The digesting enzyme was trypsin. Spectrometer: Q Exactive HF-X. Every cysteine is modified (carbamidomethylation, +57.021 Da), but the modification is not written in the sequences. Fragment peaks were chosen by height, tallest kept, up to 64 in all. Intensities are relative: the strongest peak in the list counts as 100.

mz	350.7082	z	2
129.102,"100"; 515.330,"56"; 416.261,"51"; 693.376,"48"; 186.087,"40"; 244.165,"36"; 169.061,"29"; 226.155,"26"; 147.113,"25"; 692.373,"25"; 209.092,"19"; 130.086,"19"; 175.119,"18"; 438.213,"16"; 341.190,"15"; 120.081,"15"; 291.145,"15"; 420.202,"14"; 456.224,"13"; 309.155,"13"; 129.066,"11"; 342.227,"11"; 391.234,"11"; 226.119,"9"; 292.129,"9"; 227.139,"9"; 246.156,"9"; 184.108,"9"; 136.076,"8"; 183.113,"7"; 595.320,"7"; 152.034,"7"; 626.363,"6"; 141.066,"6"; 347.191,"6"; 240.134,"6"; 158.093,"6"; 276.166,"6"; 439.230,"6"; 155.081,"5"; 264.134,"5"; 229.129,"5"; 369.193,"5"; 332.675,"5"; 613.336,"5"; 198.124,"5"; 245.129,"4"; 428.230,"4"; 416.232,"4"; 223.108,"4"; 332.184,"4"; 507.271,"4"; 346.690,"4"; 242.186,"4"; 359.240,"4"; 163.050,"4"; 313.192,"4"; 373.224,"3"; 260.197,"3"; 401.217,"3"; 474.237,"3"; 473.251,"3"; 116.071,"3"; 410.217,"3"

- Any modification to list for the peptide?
  No reportable modification.

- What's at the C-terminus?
  R = arginine.

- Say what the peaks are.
  175.119 y1
246.156 y2
359.240 y3
416.261 y4
515.330 y5
186.087 b2
229.129 y2-NH3
626.363 y6-NH3
169.061 b2-NH3
158.093 a2

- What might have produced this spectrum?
  GQVGLAR
Assignment confidence: 99%

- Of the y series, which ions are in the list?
  y1, y2, y3, y4 and y5.